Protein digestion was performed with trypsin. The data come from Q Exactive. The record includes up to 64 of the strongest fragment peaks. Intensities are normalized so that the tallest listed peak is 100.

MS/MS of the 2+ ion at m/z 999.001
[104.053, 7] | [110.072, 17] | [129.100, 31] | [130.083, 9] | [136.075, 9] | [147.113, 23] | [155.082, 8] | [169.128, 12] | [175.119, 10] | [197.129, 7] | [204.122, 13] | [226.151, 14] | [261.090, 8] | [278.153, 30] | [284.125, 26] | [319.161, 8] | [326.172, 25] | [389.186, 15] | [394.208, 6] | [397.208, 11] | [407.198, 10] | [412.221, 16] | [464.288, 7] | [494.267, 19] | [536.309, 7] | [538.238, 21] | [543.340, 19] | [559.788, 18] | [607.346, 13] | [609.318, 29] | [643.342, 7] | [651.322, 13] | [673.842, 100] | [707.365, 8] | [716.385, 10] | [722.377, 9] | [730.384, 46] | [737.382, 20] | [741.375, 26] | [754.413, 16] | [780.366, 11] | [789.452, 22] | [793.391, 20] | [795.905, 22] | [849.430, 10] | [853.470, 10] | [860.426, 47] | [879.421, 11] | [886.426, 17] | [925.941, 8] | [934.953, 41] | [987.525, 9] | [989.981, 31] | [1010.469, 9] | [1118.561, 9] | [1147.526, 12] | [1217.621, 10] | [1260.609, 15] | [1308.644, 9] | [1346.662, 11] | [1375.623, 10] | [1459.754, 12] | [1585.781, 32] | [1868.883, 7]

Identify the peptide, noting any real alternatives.
  KPGEPIDLHMVEIMEMK (0.99)

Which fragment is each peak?
* 673.842 = b12²⁺
* 860.426 = b15²⁺
* 730.384 = b13²⁺
* 934.953 = y16²⁺
* 1585.781 = y13
* 989.981 = precursor-H2O²⁺
* 278.153 = y2
* 609.318 = b11²⁺
* 284.125 = int PGE
* 326.172 = int PID
* 147.113 = y1
* 795.905 = b14²⁺
* 538.238 = y4
* 737.382 = b7
* 793.391 = y13²⁺
* 494.267 = b9²⁺
* 559.788 = b10²⁺
* 886.426 = y15²⁺
* 110.072 = Imm-H
* 412.221 = b4
* 1260.609 = y10
* 389.186 = y3-H2O
* 226.151 = b2
* 651.322 = y5
* 1459.754 = b13
* 1147.526 = y9
* 1346.662 = b12
* 397.208 = int GEPI
* 780.366 = y6
* 879.421 = y7
* 1217.621 = b11
* 407.198 = y3
* 1375.623 = y11
* 1010.469 = y8
* 987.525 = b9
* 1118.561 = b10
* 261.090 = int ME
* 155.082 = int PG
* 925.941 = b16²⁺
* 1868.883 = y16
* 104.053 = Imm-M
* 394.208 = b4-H2O